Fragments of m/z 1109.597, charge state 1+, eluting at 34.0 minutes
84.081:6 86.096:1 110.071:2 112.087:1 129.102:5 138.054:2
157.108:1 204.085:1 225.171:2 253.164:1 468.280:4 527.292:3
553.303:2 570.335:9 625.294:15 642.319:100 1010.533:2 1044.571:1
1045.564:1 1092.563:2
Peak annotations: 86.096 -> imm(L/I), 112.087 -> imm(R-NH3), 468.280 -> y5, 527.292 -> b4, 625.294 -> b5-NH3, 642.319 -> b5, 1092.563 -> prec-NH3
Call: RLQEDPPVGV
Chance of being right: 0.60

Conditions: Derived from Homo sapiens. A protease was not used on the sample before the peptides were measured. What were the spectra measured on? Q Exactive.